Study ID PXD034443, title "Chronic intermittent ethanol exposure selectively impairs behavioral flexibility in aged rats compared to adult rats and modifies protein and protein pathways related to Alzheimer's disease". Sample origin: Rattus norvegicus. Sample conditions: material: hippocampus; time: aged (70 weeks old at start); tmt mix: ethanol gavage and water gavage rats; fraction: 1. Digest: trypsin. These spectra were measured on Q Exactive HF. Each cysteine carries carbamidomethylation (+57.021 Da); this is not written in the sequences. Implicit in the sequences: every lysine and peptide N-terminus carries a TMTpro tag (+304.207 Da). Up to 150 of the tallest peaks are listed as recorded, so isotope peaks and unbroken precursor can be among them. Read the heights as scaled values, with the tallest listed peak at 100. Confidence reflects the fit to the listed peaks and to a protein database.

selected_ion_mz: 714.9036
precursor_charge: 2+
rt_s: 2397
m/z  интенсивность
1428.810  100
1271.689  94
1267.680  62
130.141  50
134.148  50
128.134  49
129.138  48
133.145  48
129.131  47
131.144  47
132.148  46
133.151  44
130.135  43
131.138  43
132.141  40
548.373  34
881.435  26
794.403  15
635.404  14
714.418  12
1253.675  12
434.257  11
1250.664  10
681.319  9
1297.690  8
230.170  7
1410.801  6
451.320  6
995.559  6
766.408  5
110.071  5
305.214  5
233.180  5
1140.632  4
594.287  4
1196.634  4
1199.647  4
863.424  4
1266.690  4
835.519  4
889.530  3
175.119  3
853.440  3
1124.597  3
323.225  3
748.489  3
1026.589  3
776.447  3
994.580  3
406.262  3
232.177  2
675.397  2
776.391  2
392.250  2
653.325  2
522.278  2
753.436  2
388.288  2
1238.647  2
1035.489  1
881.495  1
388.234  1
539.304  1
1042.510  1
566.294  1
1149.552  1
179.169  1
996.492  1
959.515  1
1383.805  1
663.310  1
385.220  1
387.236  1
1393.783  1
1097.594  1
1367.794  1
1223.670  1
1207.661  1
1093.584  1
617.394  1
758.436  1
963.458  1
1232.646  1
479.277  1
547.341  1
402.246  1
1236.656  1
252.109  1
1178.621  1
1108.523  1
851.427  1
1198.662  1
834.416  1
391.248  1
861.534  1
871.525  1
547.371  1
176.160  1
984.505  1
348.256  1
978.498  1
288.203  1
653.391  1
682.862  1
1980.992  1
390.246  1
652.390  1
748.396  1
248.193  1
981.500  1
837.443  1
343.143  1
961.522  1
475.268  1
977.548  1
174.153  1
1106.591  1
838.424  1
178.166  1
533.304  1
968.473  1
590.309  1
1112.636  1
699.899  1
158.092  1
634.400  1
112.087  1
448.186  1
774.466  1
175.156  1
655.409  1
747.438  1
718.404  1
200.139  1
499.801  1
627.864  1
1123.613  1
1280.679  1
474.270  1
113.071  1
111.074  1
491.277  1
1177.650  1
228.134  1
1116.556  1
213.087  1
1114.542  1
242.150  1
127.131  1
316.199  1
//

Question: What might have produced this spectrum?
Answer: ECSLSPK
Confidence: high, 99%

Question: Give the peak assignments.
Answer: y1 (451.32), y2 (548.37), y3 (635.40), y4 (748.49), y5 (835.52), y6 (995.56), b1 (434.26), b2 (594.29), b3 (681.32), b4 (794.40), b5 (881.44), y3-H2O (617.39), y6-H2O (977.55), b3-H2O (663.31), b4-H2O (776.39), b5-H2O (863.42), a1 (406.26), a2 (566.29), a3 (653.33), a4 (766.41), a5 (853.44), CSLS internal (448.19), whole tag (305.21), reporter (127.13), reporter (128.13), reporter (129.13), reporter (129.14), reporter (130.14), reporter (130.14), reporter (131.14), reporter (131.14), reporter (132.14), reporter (132.15), reporter (133.15), reporter (133.15), reporter (134.15)

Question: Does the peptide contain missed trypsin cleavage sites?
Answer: No missed sites.